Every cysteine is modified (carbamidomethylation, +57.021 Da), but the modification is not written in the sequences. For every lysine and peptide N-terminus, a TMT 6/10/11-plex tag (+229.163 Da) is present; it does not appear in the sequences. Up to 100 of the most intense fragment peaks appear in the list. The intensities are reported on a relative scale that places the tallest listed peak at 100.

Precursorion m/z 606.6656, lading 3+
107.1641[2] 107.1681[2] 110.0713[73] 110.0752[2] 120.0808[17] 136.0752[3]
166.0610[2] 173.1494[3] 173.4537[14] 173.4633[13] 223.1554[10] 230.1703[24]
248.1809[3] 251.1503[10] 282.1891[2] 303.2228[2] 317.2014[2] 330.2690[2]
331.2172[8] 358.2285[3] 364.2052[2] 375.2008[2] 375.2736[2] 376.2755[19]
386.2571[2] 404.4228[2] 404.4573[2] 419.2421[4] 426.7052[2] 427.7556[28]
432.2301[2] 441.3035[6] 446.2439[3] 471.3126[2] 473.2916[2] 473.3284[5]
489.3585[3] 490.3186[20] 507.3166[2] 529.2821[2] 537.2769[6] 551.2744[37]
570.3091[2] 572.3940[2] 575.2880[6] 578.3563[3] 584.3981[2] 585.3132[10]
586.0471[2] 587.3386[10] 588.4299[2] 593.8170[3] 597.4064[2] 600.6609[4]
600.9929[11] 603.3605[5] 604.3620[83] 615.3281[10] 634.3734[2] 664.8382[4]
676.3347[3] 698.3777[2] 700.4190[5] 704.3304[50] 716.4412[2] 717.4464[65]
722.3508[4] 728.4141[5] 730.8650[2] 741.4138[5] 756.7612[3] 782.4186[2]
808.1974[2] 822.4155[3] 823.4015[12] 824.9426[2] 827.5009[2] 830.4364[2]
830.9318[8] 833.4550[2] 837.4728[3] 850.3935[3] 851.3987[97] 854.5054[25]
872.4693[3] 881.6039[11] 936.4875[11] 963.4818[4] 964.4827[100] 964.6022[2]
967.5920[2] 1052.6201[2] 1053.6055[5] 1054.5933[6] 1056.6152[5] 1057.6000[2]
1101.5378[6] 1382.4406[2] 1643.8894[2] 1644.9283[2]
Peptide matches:
  SEEEFIHINNK	secure
Mods: only the fixed ones
Molecular formula: C75[13C]8H130N18[15N]2O25
Calculated mass: 1816.9725 Da
Precursor mass error: +1.4 ppm
Intensity explained: 76%
Backbone bonds with an ion: 10 of 10
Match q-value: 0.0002
Organism: Homo sapiens
Residues whose order the peaks leave open: none
Assignments: 964.4827 b6; 851.3987 b5; 604.3620 y3; 110.0713 imm H; 717.4464 y4; 704.3304 b4; 551.2744 b7(2+); 427.7556 y5(2+); 854.5054 y5; 230.1703 intact tag; 490.3186 y2; 376.2755 y1; 120.0808 imm F; 823.4015 a5; 936.4875 a6; 600.9929 precursor-NH3(3+); 223.1554 internal IH-CO; 251.1503 internal IH; 587.3386 y3-NH3; 1101.5378 b7; 575.2880 b3; 700.4190 y4-NH3; 600.6609 precursor-H2O(3+); 664.8382 b9(2+); 419.2421 y5-NH3(2+); 446.2439 b2; 676.3347 a4; 837.4728 y5-NH3; 317.2014 b1; 967.5920 y6; 473.2916 y2-NH3

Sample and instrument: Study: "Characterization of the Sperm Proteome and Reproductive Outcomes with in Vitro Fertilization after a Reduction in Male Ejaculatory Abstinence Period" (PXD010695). Organism(s): Homo sapiens. Conditions of this sample: material: sperm from semen; clinical group: normal. Enzyme used for proteolysis: trypsin. Data were collected with HCD fragmentation on Orbitrap Fusion.